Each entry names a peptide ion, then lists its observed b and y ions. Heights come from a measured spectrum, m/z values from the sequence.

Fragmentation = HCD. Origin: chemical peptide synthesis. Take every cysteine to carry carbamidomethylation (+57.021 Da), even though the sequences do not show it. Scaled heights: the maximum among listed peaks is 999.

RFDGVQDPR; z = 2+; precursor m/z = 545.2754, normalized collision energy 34
175.12|116 <y1+>, 272.17|999 <y2+>, 288.15|2 <b5++>, 304.18|8 <b2+>
419.20|107 <b3+>, 458.22|1 <b8++>, 476.23|5 <b4+>, 575.29|10 <b5+>
671.35|12 <y6+>, 703.35|23 <b6+>, 786.37|2 <y7+>, 818.38|726 <b7+>
915.43|1 <b8+>, 933.44|5 <y8+>

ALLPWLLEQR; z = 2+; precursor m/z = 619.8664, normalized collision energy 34
175.12|103 <y1+>, 185.13|333 <b2+>, 298.21|39 <b3+>, 303.18|142 <y2+>
422.74|10 <y6++>, 432.22|77 <y3+>, 471.26|305 <y7++>, 527.81|20 <y8++>
545.30|239 <y4+>, 581.34|14 <b5+>, 658.39|437 <y5+>, 844.47|322 <y6+>
941.52|999 <y7+>, 1054.60|69 <y8+>

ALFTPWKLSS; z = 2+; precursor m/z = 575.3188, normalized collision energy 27
106.05|60 <y1+>, 185.13|330 <b2+>, 193.08|130 <y2+>, 332.20|220 <b3+>
359.20|360 <y6++>, 409.72|70 <y7++>, 422.74|20 <b7++>, 433.24|250 <b4+>
434.26|100 <y4+>, 483.26|50 <y8++>, 522.80|20 <b9++>, 620.34|60 <y5+>
716.38|30 <b6+>, 717.39|999 <y6+>, 818.44|350 <y7+>, 844.47|40 <b7+>
957.56|210 <b8+>, 965.51|320 <y8+>, 1044.59|70 <b9+>

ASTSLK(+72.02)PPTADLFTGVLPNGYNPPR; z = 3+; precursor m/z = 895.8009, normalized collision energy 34
159.08|19 <b2+>, 175.12|64 <y1+>, 272.17|11 <y2+>, 347.16|15 <b4+>
369.22|169 <y3+>, 457.73|114 <y8++>, 460.24|50 <b5+>, 483.27|45 <y4+>
514.27|27 <y9++>, 627.83|7 <b12++>, 646.33|21 <y5+>, 660.36|81 <b6+>
703.35|67 <y6+>, 817.40|76 <y7+>, 914.45|999 <y8+>, 1013.52|102 <y19++>
1027.53|203 <y9+>, 1113.58|54 <y20++>, 1126.60|50 <y10+>, 1141.57|23 <b11+>
1183.62|126 <y11+>, 1254.66|42 <b12+>, 1284.67|99 <y12+>, 1401.73|25 <b13+>
1431.74|36 <y13+>, 1544.82|23 <y14+>, 1659.85|12 <y15+>

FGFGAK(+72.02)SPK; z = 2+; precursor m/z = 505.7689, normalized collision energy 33
147.11|112 <y1+>, 205.10|370 <b2+>, 244.17|313 <y2+>, 301.68|11 <y5++>
330.19|17 <y6++>, 331.20|287 <y3+>, 352.17|26 <b3+>, 403.72|165 <y7++>
409.19|11 <b4+>, 531.31|168 <y4+>, 602.35|177 <y5+>, 659.37|999 <y6+>
806.44|332 <y7+>, 863.46|658 <y8+>

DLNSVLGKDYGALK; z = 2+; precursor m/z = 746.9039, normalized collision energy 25
147.11|300 <y1+>, 229.12|150 <b2+>, 260.20|200 <y2+>, 331.23|60 <y3+>
343.16|230 <b3+>, 388.26|70 <y4+>, 414.23|40 <b8++>, 430.19|330 <b4+>
482.78|30 <y9++>, 529.26|240 <b5+>, 532.31|70 <y10++>, 551.32|569 <y5+>
575.83|240 <y11++>, 581.79|40 <b11++>, 617.31|50 <b12++>, 632.85|729 <y12++>
642.35|140 <b6+>, 666.35|200 <y6+>, 673.85|30 <b13++>, 689.39|400 <y13++>
699.37|40 <b7+>, 794.44|120 <y7+>, 851.46|839 <y8+>, 942.49|410 <b9+>
964.55|999 <y9+>, 1063.61|200 <y10+>, 1105.55|50 <b10+>, 1150.65|150 <y11+>
1162.57|30 <b11+>, 1233.61|110 <b12+>, 1264.69|70 <y12+>, 1346.70|60 <b13+>

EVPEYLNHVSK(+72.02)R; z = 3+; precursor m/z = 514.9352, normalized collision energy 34
175.12|999 <y1+>, 229.12|128 <b2+>, 326.17|102 <b3+>, 375.24|36 <y2+>
406.72|34 <y6++>, 462.27|225 <y3+>, 463.26|99 <y7++>, 544.80|92 <y8++>
561.34|168 <y4+>, 609.32|62 <y9++>, 657.84|95 <y10++>, 698.39|128 <y5+>
812.44|116 <y6+>, 925.52|49 <y7+>, 1088.58|57 <y8+>

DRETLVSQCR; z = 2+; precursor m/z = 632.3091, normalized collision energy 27
175.12|70 <y1+>, 272.14|40 <b2+>, 401.18|10 <b3+>, 463.21|20 <y3+>
550.24|90 <y4+>, 574.80|999 <y9++>, 615.31|50 <b5+>, 649.31|70 <y5+>
714.38|70 <b6+>, 762.39|30 <y6+>, 801.41|20 <b7+>, 863.44|40 <y7+>
929.47|20 <b8+>, 992.48|60 <y8+>, 1089.50|20 <b9+>

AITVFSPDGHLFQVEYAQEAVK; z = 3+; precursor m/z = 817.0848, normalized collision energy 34
147.11|321 <y1+>, 185.13|999 <b2+>, 246.18|203 <y2+>, 286.18|830 <b3+>
317.22|320 <y3+>, 385.24|135 <b4+>, 446.26|268 <y4+>, 574.32|207 <y5+>
645.36|307 <y6+>, 781.40|77 <y13++>, 808.42|411 <y7+>, 809.91|178 <y14++>
915.95|559 <y16++>, 937.46|451 <y8+>, 938.47|154 <b17++>, 959.47|337 <y17++>
1033.00|370 <y18++>, 1036.53|427 <y9+>, 1082.54|111 <y19++>, 1133.06|162 <y20++>
1164.59|299 <y10+>, 1311.66|672 <y11+>, 1424.74|332 <y12+>, 1561.80|83 <y13+>

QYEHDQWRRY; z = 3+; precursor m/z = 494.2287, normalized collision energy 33
182.08|110 <y1+>, 292.13|30 <b2+>, 338.18|60 <y2+>, 340.68|30 <y4++>
404.71|959 <y5++>, 462.23|549 <y6++>, 530.76|999 <y7++>, 572.25|30 <b8++>
595.28|969 <y8++>, 673.26|40 <b5+>, 676.81|310 <y9++>

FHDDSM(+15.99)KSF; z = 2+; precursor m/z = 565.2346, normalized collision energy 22
253.12|400 <y2+>, 285.13|799 <b2+>, 439.18|200 <b7++>, 482.70|599 <b8++>
491.70|599 <y8++>, 845.33|999 <y7+>, 877.35|400 <b7+>

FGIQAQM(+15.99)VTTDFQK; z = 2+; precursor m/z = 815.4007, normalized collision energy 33
147.11|647 <y1+>, 205.10|454 <b2+>, 275.17|261 <y2+>, 318.18|335 <b3+>
422.24|509 <y3+>, 446.24|290 <b4+>, 517.28|156 <b5+>, 537.27|419 <y4+>
638.31|591 <y5+>, 645.34|81 <b6+>, 739.36|999 <y6+>, 792.37|83 <b7+>
838.43|579 <y7+>, 891.44|77 <b8+>, 985.47|444 <y8+>, 1113.52|337 <y9+>
1184.56|722 <y10+>, 1312.62|132 <y11+>